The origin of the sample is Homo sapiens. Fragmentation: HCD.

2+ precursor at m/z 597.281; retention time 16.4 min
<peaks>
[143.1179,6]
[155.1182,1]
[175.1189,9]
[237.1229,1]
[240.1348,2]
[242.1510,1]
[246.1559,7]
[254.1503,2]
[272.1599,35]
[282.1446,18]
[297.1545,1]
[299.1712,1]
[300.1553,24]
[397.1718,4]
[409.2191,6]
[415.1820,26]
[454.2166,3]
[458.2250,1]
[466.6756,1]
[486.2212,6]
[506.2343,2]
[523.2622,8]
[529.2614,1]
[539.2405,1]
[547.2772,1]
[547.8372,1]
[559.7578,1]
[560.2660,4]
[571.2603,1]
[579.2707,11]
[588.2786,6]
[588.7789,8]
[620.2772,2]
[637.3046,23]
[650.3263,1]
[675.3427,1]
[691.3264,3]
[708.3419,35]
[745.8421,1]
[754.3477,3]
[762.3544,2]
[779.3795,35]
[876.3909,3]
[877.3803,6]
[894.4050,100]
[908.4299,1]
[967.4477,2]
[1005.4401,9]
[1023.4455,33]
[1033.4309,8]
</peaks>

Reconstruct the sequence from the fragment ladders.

Precursor m/z 597.281 at 2+ works out to 1192.547 Da neutral mass.

y ladder, starting at 19.018 for water plus a proton, read from the C-terminus:
y1 175.1189: +156.1011 = R
y2 246.1559: +71.0370 = A
y3 409.2191: +163.0632 = Y
y4 523.2622: +114.0431 = N
y5 637.3046: +114.0424 = N
y6 708.3419: +71.0373 = A
y7 779.3795: +71.0376 = A
y8 894.4050: +115.0255 = D
y9 1023.4455: +129.0405 = E
Last y -> MH+ (whole peptide): 170.11 = a gap, perhaps A + V, or G + L/I

b series, read from the N-terminus, starting from a proton (1.007):
b2 300.1553: +299.1480 = a gap, perhaps L/I + W
b3 415.1820: +115.0267 = D
b4 486.2212: +71.0392 = A

Reading, N- to C-terminus: [gap 170.11]EDAANNYAR (unresolved stretches are given as masses).

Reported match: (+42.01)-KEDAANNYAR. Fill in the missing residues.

(+42.01)-K weighs 170.106, for the gap of 170.11.
Whole peptide: calculated 1192.547 Da, measured 1192.547.

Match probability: 99%
Fragment matches: 143.1179 -> a1, 175.1189 -> y1, 246.1559 -> y2, 272.1599 -> a2, 282.1446 -> b2-H2O, 300.1553 -> b2, 397.1718 -> b3-H2O, 409.2191 -> y3, 415.1820 -> b3, 458.2250 -> a4, 486.2212 -> b4, 506.2343 -> y4-NH3, 523.2622 -> y4, 539.2405 -> b5-H2O, 588.2786 -> p-H2O 2+, 588.7789 -> p-H2O 2+ iso1, 620.2772 -> y5-NH3, 637.3046 -> y5, 708.3419 -> y6, 762.3544 -> y7-NH3, 779.3795 -> y7, 876.3909 -> y8-H2O, 877.3803 -> y8-NH3, 894.4050 -> y8, 1005.4401 -> y9-H2O, 1023.4455 -> y9